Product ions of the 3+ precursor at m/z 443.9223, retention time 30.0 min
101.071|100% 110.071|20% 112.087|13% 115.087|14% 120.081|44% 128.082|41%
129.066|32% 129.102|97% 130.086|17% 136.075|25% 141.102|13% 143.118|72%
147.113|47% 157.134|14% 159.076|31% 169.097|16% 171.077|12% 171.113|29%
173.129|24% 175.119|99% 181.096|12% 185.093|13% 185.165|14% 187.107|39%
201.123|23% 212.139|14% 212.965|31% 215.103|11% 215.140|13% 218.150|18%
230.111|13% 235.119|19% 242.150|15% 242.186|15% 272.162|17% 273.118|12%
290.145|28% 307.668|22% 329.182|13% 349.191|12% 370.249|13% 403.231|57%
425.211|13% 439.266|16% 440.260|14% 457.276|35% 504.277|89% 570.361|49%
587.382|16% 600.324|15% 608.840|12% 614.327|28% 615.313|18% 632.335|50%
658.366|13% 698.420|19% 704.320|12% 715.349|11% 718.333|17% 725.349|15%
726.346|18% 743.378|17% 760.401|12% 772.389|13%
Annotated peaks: 101.07 imm. Q, 175.12 y(1), 504.28 y(4), 403.23 y(3), 632.34 y(5), 570.36 b(5), 457.28 b(4), 614.33 y(5)-18, 290.15 y(2), 307.67 y(5)-18^2+, 698.42 b(6), 615.31 y(5)-17, 439.27 b(4)-18, 242.19 b(2), 112.09 imm. R-17, 329.18 int. LQS, 370.25 b(3), 760.40 y(6), 273.12 y(2)-17
Leading candidate: KLQSLQQTLDR
Posterior probability: 0.99
Mods: none; Molecular formula: C56H100N18O19; Calculated monoisotopic mass: 1328.7412 Da; Error: +2.9 ppm; Matched intensity: 41%; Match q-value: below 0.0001; Source protein: Cubilin (CUBN, F1MKV7); Species: Bos taurus; Neutral mass: 1328.745 Da; Order taken from the database: K1-L2

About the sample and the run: Sample organism: Bos taurus. The protease used was trypsin. Note that the instrument was Q Exactive HF.